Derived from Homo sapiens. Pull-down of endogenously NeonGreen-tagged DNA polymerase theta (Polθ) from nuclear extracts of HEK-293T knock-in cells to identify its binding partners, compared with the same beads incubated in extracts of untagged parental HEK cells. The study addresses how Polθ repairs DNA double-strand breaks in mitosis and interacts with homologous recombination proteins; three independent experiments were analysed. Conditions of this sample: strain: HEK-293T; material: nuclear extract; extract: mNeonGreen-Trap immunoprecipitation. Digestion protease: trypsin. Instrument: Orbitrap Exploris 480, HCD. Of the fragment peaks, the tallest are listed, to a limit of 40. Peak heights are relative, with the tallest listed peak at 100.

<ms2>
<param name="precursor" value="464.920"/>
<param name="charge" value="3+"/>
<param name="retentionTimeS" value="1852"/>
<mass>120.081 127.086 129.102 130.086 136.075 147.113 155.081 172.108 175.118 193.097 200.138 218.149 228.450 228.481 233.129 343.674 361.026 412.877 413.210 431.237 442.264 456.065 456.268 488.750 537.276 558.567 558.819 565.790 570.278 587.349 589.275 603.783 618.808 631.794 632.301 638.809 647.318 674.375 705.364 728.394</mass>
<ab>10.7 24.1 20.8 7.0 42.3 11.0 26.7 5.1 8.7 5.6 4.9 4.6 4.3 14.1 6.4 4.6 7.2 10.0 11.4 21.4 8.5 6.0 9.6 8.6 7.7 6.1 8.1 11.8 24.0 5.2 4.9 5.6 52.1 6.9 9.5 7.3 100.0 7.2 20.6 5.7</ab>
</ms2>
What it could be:
* KEAINYSQQLAK | very likely, 90%
Molecular formula: C61H101N17O20
Theoretical neutral mass: 1391.7409 Da
Bonds covered: 5 of 11
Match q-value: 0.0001
Neutral mass: 1391.738 Da
Assigned peaks:
y1	147.113
y2	218.149
y5	587.349
y6	674.375
b4	442.264
y1-H2O	129.102
y1-NH3	130.086
y2-H2O	200.138
immonium Y	136.075